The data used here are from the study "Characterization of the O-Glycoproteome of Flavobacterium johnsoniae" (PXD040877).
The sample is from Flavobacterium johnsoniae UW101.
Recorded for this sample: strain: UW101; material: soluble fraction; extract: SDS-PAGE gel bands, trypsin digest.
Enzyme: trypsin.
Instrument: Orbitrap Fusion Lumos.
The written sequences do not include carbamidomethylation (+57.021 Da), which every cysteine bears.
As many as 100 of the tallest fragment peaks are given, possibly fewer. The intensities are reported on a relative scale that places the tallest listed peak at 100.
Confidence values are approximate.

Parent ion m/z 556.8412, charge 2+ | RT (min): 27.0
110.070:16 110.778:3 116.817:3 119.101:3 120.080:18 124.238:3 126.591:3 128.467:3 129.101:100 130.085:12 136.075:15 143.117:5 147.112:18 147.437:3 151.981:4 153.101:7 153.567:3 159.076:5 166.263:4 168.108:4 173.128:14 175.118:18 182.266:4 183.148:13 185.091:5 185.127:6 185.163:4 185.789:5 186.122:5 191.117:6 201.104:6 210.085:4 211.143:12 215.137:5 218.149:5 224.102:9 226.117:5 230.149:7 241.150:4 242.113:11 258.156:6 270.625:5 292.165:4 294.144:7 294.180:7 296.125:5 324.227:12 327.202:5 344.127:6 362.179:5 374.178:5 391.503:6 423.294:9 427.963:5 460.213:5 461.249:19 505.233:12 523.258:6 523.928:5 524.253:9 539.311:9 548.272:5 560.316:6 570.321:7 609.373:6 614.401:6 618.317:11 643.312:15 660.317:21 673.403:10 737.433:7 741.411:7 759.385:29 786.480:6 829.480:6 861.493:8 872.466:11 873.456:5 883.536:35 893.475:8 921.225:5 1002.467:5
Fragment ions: y1+ (147.112), y3+ (461.249), y4+ (560.316), y5+ (673.403), y6+ (786.480), y7+ (883.536), b2+ (230.149), b3+ (327.202), y1-H2O+ (129.101), y1-NH3+ (130.085)
Candidate: TKPILVWQK (99%)
Modifications: none
Monoisotopic mass: 1111.6754 Da
Precursor error: -6.8 ppm
Matched intensity: 29%
Bonds covered: 6 of 8
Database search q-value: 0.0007
Source protein: Glycosyl transferase-like protein (Fjoh_0298, A5FN86)
Position in protein: 437-445
Organism: Flavobacterium johnsoniae
Observed mass: 1111.668 Da
Order not fixed by the main ion series: T1-K2, W7-Q8